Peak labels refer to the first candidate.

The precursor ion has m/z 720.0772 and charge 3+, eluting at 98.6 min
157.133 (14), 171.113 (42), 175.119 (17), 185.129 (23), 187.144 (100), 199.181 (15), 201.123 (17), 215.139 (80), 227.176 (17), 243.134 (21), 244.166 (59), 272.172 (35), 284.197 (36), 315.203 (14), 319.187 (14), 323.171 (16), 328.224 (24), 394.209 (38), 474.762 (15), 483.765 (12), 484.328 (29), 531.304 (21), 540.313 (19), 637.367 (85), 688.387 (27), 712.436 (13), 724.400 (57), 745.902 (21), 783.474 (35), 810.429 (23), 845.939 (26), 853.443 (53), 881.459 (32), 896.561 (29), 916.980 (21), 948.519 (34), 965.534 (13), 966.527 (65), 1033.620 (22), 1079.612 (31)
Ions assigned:
  244.166 y2
  315.203 y3
  540.313 y6
  637.367 y7
  319.187 y7²⁺
  724.400 y8
  853.443 y9
  483.765 y10²⁺
  171.113 b2
  284.197 b3
  966.527 b10
  1079.612 b11
  474.762 y10-H2O²⁺
  531.304 y11-H2O²⁺
  948.519 b10-H2O
  157.133 internal AL-CO
  185.129 internal AL
  187.144 internal TL-CO
  199.181 internal LL-CO
  201.123 internal VT
  215.139 internal TL
  227.176 internal LL
  243.134 internal LE
  323.171 internal PGPA
  328.224 internal TLL
  394.209 internal PGPAA
Peptide: VALVNDGPVTLLLESPGPAAPK [0.99]
Chemical formula: C98H164N24O30 | Calculated mass: 2157.2045 Da | Cleavages seen: 11 of 21 | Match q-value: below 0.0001 | From protein: D-aminoacyl-tRNA deacylase (dtd, Q1DDE5) | Position in protein: 131-152 | Neutral mass: 2157.210 Da

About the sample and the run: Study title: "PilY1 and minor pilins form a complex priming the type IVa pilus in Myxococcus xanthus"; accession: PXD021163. In terms of species, the sample is from Myxococcus xanthus DK 1622. Sample conditions: strain: DK1622 derivative. Enzyme used for proteolysis: trypsin. Spectra were acquired on Q Exactive.